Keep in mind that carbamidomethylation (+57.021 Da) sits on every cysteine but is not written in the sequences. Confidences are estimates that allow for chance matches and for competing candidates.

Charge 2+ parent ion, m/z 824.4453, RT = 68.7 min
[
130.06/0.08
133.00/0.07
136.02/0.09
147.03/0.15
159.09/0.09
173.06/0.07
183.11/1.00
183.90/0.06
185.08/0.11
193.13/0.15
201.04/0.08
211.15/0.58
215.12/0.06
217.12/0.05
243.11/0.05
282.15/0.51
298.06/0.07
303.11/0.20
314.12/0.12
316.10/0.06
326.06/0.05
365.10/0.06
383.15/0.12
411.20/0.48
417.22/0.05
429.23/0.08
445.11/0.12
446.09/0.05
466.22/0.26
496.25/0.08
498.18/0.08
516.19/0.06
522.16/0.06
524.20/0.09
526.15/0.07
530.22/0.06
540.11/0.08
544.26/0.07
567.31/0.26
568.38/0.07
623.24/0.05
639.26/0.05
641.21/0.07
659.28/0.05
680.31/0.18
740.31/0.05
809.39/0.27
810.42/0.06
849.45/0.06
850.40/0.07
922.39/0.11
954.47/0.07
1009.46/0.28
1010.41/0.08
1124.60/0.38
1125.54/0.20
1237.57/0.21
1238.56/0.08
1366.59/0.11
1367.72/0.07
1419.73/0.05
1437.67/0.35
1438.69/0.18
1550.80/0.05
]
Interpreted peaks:
* 147.03 = y1 +K
* 303.11 = y3 +GV
* 466.22 = y4 +Y
* 567.31 = y5 +T
* 680.31 = y6 +L
* 809.39 = y7 +E
* 922.39 = y8 +I
* 1009.46 = y9 +S
* 1124.60 = y10 +D
* 1237.57 = y11 +I
* 1366.59 = y12 +E
* 1437.67 = y13 +A
* 1550.80 = y14 +L
* 211.15 = b2 +PL
* 282.15 = b3 +A
* 411.20 = b4 +E
* 524.20 = b5 +I
* 639.26 = b6 +D
* 130.06 = y1-NH3
* 1419.73 = y13-H2O
* 193.13 = b2-H2O
* 183.11 = a2
* 383.15 = a4
* 496.25 = a5
* 136.02 = Y immonium
* 568.38 = y5 isotope
* 810.42 = y7 isotope
* 1010.41 = y9 isotope
* 1125.54 = y10 isotope
* 1238.56 = y11 isotope
* 1367.72 = y12 isotope
* 1438.69 = y13 isotope
Sequences that fit:
* PLAEIDSIELTYGVK (95%)
Modifications: none
Calculated mass: 1646.8767 Da
Precursor error: -0.4 ppm
Residues the ladder does not order: G13-V14

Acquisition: Digestion: trypsin. The data were collected using HCD fragmentation. Expect fragment mass errors of up to 0.5 m/z.